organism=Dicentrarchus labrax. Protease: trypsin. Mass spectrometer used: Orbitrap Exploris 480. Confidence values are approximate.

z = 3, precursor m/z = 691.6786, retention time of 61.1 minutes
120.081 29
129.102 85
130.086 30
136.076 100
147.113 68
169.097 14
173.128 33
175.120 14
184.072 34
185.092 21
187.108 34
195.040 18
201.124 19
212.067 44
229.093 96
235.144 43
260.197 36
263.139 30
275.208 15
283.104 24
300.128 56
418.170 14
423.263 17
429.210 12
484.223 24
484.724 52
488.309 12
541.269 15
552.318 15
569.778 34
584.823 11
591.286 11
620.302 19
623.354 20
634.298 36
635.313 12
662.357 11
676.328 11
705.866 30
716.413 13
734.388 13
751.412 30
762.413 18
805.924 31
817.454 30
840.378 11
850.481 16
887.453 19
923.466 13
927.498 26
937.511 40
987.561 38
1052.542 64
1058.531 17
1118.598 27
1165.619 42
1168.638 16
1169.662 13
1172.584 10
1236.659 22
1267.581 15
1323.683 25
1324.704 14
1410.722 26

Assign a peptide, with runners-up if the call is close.
NNAYSLSSALDSVQANYKK (confidence 99%)

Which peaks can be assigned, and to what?
129.102,y(1)-H2O
130.086,y(1)-NH3
136.076,immonium Y
147.113,y(1)
169.097,internal SV-H2O
173.128,internal SL-CO
187.108,internal SV
201.124,internal SL
212.067,b(2)-NH3
229.093,b(2)
275.208,y(2)
283.104,b(3)-NH3
300.128,b(3)
552.318,y(4)
623.354,y(5)
662.357,y(12)++
705.866,y(13)++
734.388,y(6)-NH3
751.412,y(6)
762.413,y(14)++
805.924,y(15)++
850.481,y(7)
887.453,y(16)++
937.511,y(8)
1052.542,y(9)
1165.619,y(10)
1236.659,y(11)
1323.683,y(12)
1410.722,y(13)

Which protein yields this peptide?
Heme-binding protein 1 (soul5, A0A8C4H5Q2), residues 170 to 188.

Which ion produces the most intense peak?
Peak at m/z 136.076, assigned immonium Y: the immonium ion of tyrosine.

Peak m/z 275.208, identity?
That peak, m/z 275.208, is y(2): the last 2 residues (KK), charge 1+.

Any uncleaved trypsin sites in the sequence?
1, namely after K18.